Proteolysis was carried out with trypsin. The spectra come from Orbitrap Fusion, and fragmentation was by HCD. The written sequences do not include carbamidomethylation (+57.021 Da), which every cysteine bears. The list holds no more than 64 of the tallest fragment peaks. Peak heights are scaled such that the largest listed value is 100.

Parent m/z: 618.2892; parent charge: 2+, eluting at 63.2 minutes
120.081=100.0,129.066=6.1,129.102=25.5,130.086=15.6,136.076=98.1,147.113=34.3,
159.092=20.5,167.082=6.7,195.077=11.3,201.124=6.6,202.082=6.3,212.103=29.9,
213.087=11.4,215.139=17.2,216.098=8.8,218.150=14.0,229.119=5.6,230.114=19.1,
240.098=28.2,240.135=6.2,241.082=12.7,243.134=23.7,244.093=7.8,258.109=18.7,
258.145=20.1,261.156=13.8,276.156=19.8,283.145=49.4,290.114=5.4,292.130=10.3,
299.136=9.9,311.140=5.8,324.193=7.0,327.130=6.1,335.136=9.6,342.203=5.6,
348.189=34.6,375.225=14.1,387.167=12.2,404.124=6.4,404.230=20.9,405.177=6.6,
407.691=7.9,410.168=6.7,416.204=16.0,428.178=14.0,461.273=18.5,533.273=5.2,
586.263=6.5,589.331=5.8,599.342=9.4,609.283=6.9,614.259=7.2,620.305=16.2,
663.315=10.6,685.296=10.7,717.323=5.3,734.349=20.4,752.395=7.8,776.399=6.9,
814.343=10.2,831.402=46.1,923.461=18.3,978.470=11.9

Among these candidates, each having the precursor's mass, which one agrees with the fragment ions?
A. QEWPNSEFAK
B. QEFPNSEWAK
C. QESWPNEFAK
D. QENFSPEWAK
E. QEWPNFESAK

The peptide is QEFPNSEWAK (B). b and y ions matched to peaks: 4 for A, 11 for B, 4 for C, 6 for D and 4 for E.

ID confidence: very strong, 99%
Peak annotations: {"y1": 147.113, "y2": 218.150, "y3": 404.230, "y4": 533.273, "y5": 620.305, "y6": 734.349, "y7": 831.402, "y7++": 416.204, "y8": 978.470, "b2": 258.109, "b3": 405.177, "y1-H2O": 129.102, "y1-NH3": 130.086, "y2-NH3": 201.124, "y6-NH3": 717.323, "y7-NH3++": 407.691, "b2-H2O": 240.098, "b2-NH3": 241.082, "b3-H2O": 387.167, "b6-H2O": 685.296, "b7-H2O": 814.343, "a2": 230.114, "p-H2O++": 609.283, "int(NS)": 202.082, "int(PN)": 212.103, "int(PNS)": 299.136, "int(PNSE)": 428.178, "int(PNSEW)": 614.259, "immonium F": 120.081, "immonium W": 159.092}